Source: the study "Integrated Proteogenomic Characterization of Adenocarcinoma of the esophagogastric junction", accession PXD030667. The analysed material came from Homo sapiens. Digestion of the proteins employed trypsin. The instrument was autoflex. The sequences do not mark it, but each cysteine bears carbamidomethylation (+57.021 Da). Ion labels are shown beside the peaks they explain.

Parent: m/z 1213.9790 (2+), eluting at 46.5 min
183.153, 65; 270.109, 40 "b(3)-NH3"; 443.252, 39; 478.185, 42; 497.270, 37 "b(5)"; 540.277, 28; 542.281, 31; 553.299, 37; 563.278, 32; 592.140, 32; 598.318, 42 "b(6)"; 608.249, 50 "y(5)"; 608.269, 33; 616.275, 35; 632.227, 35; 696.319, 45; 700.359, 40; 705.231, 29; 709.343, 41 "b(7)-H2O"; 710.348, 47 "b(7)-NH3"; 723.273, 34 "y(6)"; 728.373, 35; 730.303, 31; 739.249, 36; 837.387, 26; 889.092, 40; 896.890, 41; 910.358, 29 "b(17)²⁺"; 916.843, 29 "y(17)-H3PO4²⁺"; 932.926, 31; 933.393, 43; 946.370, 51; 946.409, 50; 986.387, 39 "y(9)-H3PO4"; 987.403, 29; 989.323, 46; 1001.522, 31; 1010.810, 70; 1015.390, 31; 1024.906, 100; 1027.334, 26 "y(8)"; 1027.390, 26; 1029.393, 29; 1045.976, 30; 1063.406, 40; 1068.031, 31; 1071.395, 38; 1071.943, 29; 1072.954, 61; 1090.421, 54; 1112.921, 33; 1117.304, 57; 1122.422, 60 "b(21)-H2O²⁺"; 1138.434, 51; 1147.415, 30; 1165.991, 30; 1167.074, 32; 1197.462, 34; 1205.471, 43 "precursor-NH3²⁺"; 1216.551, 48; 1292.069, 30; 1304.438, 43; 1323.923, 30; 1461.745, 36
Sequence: GQTPLTEGSEDLDGHS(+79.97)DPEESF, 60%; or GQTPLTEGS(+79.97)EDLDGHSDPEESF, 5%; or other, 35%
Positional isomers that this scan does not fully resolve.
Observed mass: 2425.943 Da